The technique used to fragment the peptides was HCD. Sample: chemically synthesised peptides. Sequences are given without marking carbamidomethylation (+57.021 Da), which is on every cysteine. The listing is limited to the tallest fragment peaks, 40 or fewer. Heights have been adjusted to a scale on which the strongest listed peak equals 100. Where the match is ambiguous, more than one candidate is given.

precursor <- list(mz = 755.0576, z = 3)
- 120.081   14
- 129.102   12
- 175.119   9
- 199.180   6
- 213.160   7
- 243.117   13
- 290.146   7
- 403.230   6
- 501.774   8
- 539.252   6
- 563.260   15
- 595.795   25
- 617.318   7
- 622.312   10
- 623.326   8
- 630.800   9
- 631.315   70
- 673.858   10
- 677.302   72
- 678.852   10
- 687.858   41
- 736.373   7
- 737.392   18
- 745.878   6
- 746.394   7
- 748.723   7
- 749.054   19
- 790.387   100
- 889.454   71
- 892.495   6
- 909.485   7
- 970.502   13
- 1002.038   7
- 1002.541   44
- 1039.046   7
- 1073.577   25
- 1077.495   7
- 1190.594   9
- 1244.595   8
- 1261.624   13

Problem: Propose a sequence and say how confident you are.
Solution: QNLFKEEGMLALVLNCIDR
Certainty: 0.99
Runners-up: n/a

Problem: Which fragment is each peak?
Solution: 790.387 (y6), 677.302 (y5), 631.315 (b11++), 1002.541 (y8), 687.858 (b12++), 595.795 (b10++), 1073.577 (y9), 749.054 (precursor-H2O+++), 737.392 (b13++), 563.260 (y4), 120.081 (imm(F)), 1261.624 (b11), 622.312 (b11-H2O++), 678.852 (b12-H2O++), 175.119 (y1), 1190.594 (b10), 501.774 (y8++), 1244.595 (b11-NH3), 213.160 (internal LV), 1077.495 (b9), 290.146 (y2), 403.230 (y3), 539.252 (b9++)

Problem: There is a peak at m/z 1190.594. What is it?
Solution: The signal at m/z 1190.594 corresponds to b10, namely the first 10 residues (QNLFKEEGML), charge 1+.